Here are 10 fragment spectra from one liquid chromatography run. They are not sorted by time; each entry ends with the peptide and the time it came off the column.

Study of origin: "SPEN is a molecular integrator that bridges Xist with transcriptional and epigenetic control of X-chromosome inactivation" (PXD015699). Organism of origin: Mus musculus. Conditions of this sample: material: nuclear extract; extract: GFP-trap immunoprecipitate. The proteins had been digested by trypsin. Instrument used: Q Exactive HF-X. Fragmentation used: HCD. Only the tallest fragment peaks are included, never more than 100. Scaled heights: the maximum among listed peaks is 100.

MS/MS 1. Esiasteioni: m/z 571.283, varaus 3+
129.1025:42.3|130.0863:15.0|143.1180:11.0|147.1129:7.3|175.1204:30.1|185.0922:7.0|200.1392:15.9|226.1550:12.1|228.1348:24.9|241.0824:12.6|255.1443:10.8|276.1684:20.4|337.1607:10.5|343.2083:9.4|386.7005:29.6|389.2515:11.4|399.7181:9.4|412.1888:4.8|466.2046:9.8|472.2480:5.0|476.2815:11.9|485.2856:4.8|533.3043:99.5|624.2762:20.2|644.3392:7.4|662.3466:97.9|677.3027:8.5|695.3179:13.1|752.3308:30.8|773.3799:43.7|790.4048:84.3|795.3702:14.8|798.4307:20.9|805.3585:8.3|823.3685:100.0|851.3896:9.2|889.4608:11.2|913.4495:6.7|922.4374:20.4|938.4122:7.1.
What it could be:
1. AQHEGTAGAVQEGSITR: 99%
Interpreted peaks:
  175.1204 y1
  276.1684 y2
  389.2515 y3
  476.2815 y4
  533.3043 y5
  662.3466 y6
  790.4048 y7
  337.1607 b3
  466.2046 b4
  624.2762 b6
  695.3179 b7
  752.3308 b8
  823.3685 b9
  412.1888 b9^2+
  922.4374 b10
  644.3392 y6-H2O
  773.3799 y7-NH3
  386.7005 y7-H2O^2+
  472.2480 y9-NH3^2+
  677.3027 b7-H2O
  805.3585 b9-H2O
  795.3702 a9
  200.1392 int(VQ-CO)
  228.1348 int(VQ)
Retention time: 25.5 min

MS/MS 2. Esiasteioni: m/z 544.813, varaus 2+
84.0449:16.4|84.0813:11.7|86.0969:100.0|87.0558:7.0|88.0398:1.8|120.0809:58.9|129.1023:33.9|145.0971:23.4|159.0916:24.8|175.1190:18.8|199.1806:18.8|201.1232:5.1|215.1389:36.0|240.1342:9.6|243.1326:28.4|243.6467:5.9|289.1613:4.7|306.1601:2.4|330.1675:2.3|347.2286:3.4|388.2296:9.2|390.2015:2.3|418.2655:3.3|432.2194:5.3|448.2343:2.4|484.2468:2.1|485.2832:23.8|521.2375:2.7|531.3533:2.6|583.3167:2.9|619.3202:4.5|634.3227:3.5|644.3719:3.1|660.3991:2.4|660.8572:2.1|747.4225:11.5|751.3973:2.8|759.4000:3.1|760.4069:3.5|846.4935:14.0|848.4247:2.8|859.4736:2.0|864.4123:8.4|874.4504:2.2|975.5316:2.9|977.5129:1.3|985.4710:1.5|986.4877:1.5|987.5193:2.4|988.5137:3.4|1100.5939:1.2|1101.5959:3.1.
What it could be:
1. LEVSELATVK: 99%
Interpreted peaks:
  347.2286 y3
  418.2655 y4
  531.3533 y5
  660.3991 y6
  747.4225 y7
  846.4935 y8
  975.5316 y9
  243.1326 b2
  129.1023 y1-H2O
  215.1389 a2
  330.1675 int(SEL)
  84.0449 immonium E-H2O
  84.0813 immonium K-NH3
  86.0969 immonium L/I
Retention time: 52.1 min

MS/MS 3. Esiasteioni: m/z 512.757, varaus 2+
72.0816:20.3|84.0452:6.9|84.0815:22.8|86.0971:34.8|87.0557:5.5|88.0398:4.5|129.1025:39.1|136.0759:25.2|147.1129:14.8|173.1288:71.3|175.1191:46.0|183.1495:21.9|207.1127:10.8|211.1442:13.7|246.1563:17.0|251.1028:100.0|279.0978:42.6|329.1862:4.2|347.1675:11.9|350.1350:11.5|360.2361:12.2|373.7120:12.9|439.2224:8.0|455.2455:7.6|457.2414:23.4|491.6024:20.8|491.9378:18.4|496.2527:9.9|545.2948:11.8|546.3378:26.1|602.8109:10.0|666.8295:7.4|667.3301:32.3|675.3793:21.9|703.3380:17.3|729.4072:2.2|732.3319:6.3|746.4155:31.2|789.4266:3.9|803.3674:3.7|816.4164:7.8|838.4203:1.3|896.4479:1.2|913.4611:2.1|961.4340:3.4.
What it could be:
1. DYAESVGRK: 99%
Interpreted peaks:
  147.1129 y1
  360.2361 y3
  546.3378 y5
  675.3793 y6
  746.4155 y7
  373.7120 y7^2+
  455.2455 y8^2+
  279.0978 b2
  350.1350 b3
  129.1025 y1-H2O
  329.1862 y6-H2O^2+
  88.0398 a1
  251.1028 a2
  72.0816 immonium V
  84.0452 immonium E-H2O
  84.0815 immonium K-NH3
  136.0759 immonium Y
Retention time: 21.5 min

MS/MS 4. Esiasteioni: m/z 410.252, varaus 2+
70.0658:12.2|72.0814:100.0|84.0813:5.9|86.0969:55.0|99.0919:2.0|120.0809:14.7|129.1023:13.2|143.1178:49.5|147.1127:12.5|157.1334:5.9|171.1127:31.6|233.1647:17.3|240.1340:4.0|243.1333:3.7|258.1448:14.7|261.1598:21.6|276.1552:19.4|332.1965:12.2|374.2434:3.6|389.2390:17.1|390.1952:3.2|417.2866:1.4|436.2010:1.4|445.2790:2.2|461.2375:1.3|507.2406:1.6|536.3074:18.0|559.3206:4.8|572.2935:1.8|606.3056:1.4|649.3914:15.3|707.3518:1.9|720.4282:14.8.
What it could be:
1. VAIFIEK: 99%
Interpreted peaks:
  147.1127 y1
  276.1552 y2
  389.2390 y3
  536.3074 y4
  649.3914 y5
  720.4282 y6
  171.1127 b2
  129.1023 y1-H2O
  258.1448 y2-H2O
  143.1178 a2
  233.1647 int(IF-CO)
  243.1333 int(IE)
  261.1598 int(IF)
  332.1965 int(AIF)
  374.2434 int(IFI)
  445.2790 int(AIFI)
  72.0814 immonium V
  84.0813 immonium K-NH3
  86.0969 immonium L/I
  120.0809 immonium F
Retention time: 46.8 min

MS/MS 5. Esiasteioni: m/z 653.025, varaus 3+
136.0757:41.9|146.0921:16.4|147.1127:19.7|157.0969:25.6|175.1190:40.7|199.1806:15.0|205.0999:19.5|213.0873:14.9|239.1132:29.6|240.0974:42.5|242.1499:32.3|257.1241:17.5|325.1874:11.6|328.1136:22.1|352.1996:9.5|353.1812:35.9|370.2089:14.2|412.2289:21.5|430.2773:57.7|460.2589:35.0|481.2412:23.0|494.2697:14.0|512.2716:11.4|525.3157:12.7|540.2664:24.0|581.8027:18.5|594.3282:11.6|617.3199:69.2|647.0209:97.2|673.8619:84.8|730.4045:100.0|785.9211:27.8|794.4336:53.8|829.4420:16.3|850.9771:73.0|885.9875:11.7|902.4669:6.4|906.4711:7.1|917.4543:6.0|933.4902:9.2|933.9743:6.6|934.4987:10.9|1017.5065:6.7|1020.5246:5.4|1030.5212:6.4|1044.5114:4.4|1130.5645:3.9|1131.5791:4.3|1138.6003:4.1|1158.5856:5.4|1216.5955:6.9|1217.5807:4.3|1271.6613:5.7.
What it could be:
1. QQLQLLAQDAFRDVGVR: 99%
Interpreted peaks:
  175.1190 y1
  430.2773 y4
  460.2589 y8^2+
  581.8027 y10^2+
  617.3199 y11^2+
  673.8619 y12^2+
  730.4045 y13^2+
  794.4336 y14^2+
  850.9771 y15^2+
  257.1241 b2
  370.2089 b3
  1017.5065 y9-NH3
  785.9211 y14-NH3^2+
  239.1132 b2-H2O
  240.0974 b2-NH3
  352.1996 b3-H2O
  353.1812 b3-NH3
  481.2412 b4-NH3
  594.3282 b5-NH3
  647.0209 prec-H2O^3+
  157.0969 int(VG)
  242.1499 int(QL)
Retention time: 71.2 min

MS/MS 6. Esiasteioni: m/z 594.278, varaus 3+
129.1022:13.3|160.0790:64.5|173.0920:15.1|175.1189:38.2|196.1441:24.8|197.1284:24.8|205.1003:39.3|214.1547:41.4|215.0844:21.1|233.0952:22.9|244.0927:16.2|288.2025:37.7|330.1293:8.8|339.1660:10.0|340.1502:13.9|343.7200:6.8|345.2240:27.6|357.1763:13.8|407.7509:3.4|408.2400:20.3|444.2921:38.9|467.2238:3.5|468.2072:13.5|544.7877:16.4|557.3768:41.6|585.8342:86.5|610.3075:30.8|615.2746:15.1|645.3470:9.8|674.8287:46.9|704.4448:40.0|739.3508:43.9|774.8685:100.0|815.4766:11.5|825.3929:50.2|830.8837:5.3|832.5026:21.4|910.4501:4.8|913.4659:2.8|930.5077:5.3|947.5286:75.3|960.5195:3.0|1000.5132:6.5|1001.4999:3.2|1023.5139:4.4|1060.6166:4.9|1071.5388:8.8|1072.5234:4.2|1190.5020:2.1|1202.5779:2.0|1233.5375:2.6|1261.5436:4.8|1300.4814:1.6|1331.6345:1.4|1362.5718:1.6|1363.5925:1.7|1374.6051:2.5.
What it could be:
1. MTAEEMASDELRELR: 99%
Interpreted peaks:
  175.1189 y1
  288.2025 y2
  343.7200 y5^2+
  815.4766 y6
  408.2400 y6^2+
  930.5077 y7
  544.7877 y9^2+
  610.3075 y10^2+
  674.8287 y11^2+
  739.3508 y12^2+
  774.8685 y13^2+
  825.3929 y14^2+
  233.0952 b2
  913.4659 y7-NH3
  1000.5132 y8-NH3
  1071.5388 y9-NH3
  1202.5779 y10-NH3
  1331.6345 y11-NH3
  215.0844 b2-H2O
  205.1003 a2
  173.0920 int(TA)
  330.1293 int(AEE)
Further peaks fit a co-eluting peptide: QIDQFLVVAR, charge 2, m/z 594.84; its peaks: y3 345.2240, b3 357.1763, y4 444.2921, y5 557.3768, y6 704.4448, y7 832.5026, y8 947.5286, y9 1060.6166
Retention time: 63.9 min

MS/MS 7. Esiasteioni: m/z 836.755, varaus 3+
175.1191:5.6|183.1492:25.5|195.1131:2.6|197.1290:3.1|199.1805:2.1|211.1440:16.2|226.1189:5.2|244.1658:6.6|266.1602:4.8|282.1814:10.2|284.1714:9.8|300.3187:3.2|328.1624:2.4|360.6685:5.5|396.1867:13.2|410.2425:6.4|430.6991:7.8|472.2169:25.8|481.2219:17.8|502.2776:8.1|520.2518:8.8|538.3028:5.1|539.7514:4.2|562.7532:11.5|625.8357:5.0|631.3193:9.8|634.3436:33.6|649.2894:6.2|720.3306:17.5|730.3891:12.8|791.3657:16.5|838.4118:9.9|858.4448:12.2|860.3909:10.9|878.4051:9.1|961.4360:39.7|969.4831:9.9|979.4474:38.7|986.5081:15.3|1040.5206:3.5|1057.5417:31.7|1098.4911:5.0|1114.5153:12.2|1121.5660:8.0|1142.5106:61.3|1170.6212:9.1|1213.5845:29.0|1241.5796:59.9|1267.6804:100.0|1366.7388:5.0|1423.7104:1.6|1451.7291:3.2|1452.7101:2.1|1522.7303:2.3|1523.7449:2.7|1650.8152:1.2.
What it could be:
1. RTFDEAASTYVPIAQQVEAFHK: 99%
Interpreted peaks:
  284.1714 y2
  502.2776 y4
  631.3193 y5
  730.3891 y6
  858.4448 y7
  986.5081 y8
  1057.5417 y9
  1170.6212 y10
  1267.6804 y11
  634.3436 y11^2+
  1366.7388 y12
  520.2518 b4
  649.2894 b5
  720.3306 b6
  360.6685 b6^2+
  791.3657 b7
  396.1867 b7^2+
  878.4051 b8
  979.4474 b9
  1142.5106 b10
  1241.5796 b11
  1451.7291 b13
  1650.8152 b15
  266.1602 y2-H2O
  969.4831 y8-NH3
  1040.5206 y9-NH3
  625.8357 y11-NH3^2+
  860.3909 b8-H2O
  430.6991 b8-H2O^2+
  961.4360 b9-H2O
  481.2219 b9-H2O^2+
  562.7532 b10-H2O^2+
  1114.5153 a10
  1213.5845 a11
  183.1492 int(PI-CO)
  197.1290 int(VP)
  211.1440 int(PI)
  282.1814 int(PIA)
  328.1624 int(AQQ)
  410.2425 int(PIAQ)
Retention time: 63.9 min

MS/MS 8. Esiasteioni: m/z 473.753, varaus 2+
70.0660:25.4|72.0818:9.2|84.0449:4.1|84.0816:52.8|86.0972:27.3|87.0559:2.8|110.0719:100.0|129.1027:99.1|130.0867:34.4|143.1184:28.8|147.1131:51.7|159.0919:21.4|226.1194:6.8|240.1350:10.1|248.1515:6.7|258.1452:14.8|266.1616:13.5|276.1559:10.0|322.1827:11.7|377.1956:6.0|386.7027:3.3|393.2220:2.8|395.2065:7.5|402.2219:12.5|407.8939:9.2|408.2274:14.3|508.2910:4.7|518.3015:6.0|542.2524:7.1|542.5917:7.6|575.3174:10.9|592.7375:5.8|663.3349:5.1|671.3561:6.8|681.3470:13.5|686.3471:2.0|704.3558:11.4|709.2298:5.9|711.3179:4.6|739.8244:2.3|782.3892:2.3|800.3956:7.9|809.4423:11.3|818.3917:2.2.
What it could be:
1. HKELYEK: 99%
Interpreted peaks:
  147.1131 y1
  276.1559 y2
  681.3470 y5
  809.4423 y6
  266.1616 b2
  395.2065 b3
  508.2910 b4
  671.3561 b5
  800.3956 b6
  129.1027 y1-H2O
  130.0867 y1-NH3
  258.1452 y2-H2O
  663.3349 y5-H2O
  248.1515 b2-H2O
  377.1956 b3-H2O
  782.3892 b6-H2O
  84.0449 immonium E-H2O
  84.0816 immonium K-NH3
  86.0972 immonium L/I
  110.0719 immonium H
Retention time: 17.0 min

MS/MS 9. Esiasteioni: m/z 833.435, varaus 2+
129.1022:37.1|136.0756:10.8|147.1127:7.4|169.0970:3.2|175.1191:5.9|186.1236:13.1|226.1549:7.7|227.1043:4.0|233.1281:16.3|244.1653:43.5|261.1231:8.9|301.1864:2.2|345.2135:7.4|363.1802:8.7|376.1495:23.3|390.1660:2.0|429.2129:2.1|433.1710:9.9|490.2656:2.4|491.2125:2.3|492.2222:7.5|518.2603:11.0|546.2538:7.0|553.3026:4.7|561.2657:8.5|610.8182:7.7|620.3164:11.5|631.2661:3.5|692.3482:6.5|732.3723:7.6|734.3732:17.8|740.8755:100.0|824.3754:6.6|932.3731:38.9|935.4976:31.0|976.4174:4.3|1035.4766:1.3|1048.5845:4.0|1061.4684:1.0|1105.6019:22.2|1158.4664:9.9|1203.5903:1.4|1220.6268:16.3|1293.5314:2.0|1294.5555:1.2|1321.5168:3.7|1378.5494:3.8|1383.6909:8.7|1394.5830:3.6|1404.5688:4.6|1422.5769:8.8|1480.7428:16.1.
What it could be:
1. GKPYDGITTIKEMGR: 99%
Interpreted peaks:
  175.1191 y1
  363.1802 y3
  492.2222 y4
  620.3164 y5
  935.4976 y8
  1048.5845 y9
  1105.6019 y10
  553.3026 y10^2+
  1220.6268 y11
  610.8182 y11^2+
  1383.6909 y12
  692.3482 y12^2+
  1480.7428 y13
  740.8755 y13^2+
  186.1236 b2
  561.2657 b5
  169.0970 b2-NH3
  429.2129 b4-NH3
  226.1549 int(KP)
  233.1281 int(PY-CO)
  261.1231 int(PY)
  376.1495 int(PYD)
  433.1710 int(PYDG)
  546.2538 int(PYDGI)
  136.0756 immonium Y
Further peaks fit a co-eluting peptide: SREEEWDPEYTPK, charge 2, m/z 833.37; its peaks: y1 147.1127, y2 244.1653, y3 345.2135, b5 631.2661, y6 734.3732, b7 932.3731, y8 1035.4766, b9 1158.4664, b11 1422.5769
Retention time: 39.0 min

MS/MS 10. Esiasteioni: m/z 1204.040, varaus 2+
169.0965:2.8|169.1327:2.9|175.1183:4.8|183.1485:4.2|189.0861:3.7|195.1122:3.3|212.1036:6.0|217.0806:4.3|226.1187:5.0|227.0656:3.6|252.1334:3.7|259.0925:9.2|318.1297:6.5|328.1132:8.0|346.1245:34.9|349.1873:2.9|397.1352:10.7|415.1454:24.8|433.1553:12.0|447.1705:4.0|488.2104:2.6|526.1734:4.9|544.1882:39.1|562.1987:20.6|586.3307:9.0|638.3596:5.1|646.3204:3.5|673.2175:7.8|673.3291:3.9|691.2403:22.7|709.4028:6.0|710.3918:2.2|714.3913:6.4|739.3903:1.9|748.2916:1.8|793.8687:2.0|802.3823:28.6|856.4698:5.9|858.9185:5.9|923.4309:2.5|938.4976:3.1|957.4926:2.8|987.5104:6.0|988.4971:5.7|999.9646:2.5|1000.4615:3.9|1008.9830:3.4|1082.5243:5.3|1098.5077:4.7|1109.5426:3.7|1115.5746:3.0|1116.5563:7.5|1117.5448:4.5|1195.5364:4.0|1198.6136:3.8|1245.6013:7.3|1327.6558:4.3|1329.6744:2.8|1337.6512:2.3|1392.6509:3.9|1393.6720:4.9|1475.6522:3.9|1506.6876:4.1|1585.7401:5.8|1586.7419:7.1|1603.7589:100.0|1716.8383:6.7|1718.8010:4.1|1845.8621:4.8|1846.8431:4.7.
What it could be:
1. [+42.0106]-SDTSEEIPNFEEMFASRFTK: 99%
Interpreted peaks:
  638.3596 y5
  709.4028 y6
  856.4698 y7
  987.5104 y8
  1116.5563 y9
  1245.6013 y10
  1392.6509 y11
  1506.6876 y12
  1603.7589 y13
  802.3823 y13^2+
  1716.8383 y14
  858.9185 y14^2+
  1845.8621 y15
  923.4309 y15^2+
  346.1245 b3
  433.1553 b4
  562.1987 b5
  691.2403 b6
  1585.7401 y13-H2O
  1586.7419 y13-NH3
  793.8687 y13-NH3^2+
  227.0656 b2-H2O
  328.1132 b3-H2O
  415.1454 b4-H2O
  544.1882 b5-H2O
  217.0806 a2
  318.1297 a3
  1195.5364 prec-NH3^2+
  189.0861 int(TS)
  212.1036 int(PN)
  259.0925 int(EE)
  447.1705 int(TSEE)
  488.2104 int(PNFE)
  748.2916 int(PNFEEM)
Retention time: 96.6 min